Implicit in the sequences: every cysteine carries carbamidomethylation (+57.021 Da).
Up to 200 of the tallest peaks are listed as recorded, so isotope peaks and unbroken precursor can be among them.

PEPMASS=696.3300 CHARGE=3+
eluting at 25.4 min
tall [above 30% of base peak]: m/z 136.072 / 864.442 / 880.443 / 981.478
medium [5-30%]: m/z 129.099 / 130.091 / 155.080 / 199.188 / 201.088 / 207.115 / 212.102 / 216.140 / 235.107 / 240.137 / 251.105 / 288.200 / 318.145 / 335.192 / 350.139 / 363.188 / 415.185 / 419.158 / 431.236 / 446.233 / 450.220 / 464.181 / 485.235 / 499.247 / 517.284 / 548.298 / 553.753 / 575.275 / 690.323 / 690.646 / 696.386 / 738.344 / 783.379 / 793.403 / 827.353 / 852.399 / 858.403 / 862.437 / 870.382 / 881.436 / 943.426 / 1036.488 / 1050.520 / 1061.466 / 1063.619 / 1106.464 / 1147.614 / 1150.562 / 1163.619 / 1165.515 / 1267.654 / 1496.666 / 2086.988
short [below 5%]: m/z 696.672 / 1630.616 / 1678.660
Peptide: YADYNKDVHTPGYLSSEK, 0.90
Molecular formula: C93H135N23O32
Calculated monoisotopic mass: 2085.9643 Da
Mass error: +1.8 ppm
Matched intensity: 37%
Bonds covered: 7 of 17
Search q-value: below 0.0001
Measured neutral mass: 2085.968 Da
Order not shown by the fragments: Y1-A2, Y4-H9, G12-L14, S16-K18
Marked peaks:
y3: 363.188
y4: 450.220
y7: 783.379
y8: 880.443
y9: 981.478
b2: 235.107
b3: 350.139
b9 2+: 553.753
y8-H2O: 862.437
a2: 207.115
parent-H2O 3+: 690.323
parent-NH3 3+: 690.646
internal PGY: 318.145
internal ADYN: 464.181

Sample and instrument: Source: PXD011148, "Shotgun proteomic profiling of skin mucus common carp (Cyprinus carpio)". The sample was taken from Cyprinus carpio. The enzyme used for digestion was trypsin. The measurements were made on TripleTOF 5600.